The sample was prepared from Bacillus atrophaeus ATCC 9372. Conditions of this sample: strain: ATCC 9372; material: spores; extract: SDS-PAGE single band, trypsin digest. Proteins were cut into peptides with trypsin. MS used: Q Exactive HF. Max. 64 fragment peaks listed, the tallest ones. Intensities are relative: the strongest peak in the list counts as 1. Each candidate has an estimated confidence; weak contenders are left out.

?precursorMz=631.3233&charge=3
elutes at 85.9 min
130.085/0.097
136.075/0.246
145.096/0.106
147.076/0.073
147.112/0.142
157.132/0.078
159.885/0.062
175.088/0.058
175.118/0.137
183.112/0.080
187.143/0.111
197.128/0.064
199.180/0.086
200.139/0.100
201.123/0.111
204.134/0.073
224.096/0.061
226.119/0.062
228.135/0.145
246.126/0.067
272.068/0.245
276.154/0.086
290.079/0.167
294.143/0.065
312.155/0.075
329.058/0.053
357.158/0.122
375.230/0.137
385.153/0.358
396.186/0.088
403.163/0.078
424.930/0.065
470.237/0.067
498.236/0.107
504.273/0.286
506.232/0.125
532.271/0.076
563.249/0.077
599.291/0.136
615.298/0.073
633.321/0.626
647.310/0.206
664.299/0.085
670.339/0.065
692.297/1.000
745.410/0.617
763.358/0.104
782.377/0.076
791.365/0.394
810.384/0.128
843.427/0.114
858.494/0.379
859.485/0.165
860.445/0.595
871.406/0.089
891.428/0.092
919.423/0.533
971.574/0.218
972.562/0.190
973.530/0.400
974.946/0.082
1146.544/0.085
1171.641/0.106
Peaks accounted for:
y1: 175.118
y3: 375.230
y4: 504.273
y5: 633.321
y7: 860.445
y8: 973.530
b4: 506.232
b5: 563.249
b6: 692.297
b7: 791.365
b7++: 396.186
b8: 919.423
b10: 1146.544
y5-H2O: 615.298
y7-NH3: 843.427
a6: 664.299
a8: 891.428
internal-SI-H2O: 183.112
internal-VQ-CO: 200.139
internal-SI: 201.123
internal-VQ: 228.135
Interpretation: RFSDGEVQINIEESIR
P(correct): 99%
Mods: none | Precursor error: +2.4 ppm | Explained intensity: 49% | Backbone bonds with an ion: 11 of 15 | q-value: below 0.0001 | Observed mass: 1890.948 Da | Order taken from the database: R1-D4, S14-I15